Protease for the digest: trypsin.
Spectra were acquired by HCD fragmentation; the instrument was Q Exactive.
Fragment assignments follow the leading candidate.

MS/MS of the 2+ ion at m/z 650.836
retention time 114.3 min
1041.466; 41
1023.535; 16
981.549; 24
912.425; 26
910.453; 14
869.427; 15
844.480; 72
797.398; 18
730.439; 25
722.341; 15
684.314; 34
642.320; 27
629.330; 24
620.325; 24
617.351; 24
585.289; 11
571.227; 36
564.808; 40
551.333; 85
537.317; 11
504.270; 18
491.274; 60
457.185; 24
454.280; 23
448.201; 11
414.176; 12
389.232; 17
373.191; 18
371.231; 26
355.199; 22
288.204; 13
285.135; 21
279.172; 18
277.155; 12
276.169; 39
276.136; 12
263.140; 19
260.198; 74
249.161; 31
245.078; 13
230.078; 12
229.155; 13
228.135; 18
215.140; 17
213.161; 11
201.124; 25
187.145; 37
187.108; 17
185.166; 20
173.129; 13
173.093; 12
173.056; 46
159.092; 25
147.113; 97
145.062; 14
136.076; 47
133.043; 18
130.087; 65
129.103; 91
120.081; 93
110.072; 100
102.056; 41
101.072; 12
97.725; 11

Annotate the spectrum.
- y1, 147.11
- y2, 260.20
- y4, 504.27
- y5, 617.35
- y6, 730.44
- y7, 844.48
- y8, 981.55
- y8²⁺, 491.27
- y9²⁺, 564.81
- b1, 173.06
- b3, 457.19
- b4, 571.23
- b5, 684.31
- b6, 797.40
- b7, 912.43
- b8, 1041.47
- y1-H2O, 129.10
- y1-NH3, 130.09
- y3-H2O, 371.23
- b7-NH3²⁺, 448.20
- a1, 145.06
- precursor-NH3²⁺, 642.32
- int NI, 228.14
- int DE, 245.08
- int FH, 285.14
- imm. E, 102.06
- imm. H, 110.07
- imm. F, 120.08

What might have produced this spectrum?
[+43.0058]-EFHNILDEIK
Confidence: very likely, 90%

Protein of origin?
Alanine--glyoxylate aminotransferase (NEMVEDRAFT_v1g112567, A7SBV0), residues 51 to 60.

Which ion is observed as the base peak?
What appears at m/z 110.072 is imm. H, namely the immonium ion of histidine.

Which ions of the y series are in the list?
y1, y2, y4, y5, y6, y7, y8 and y9.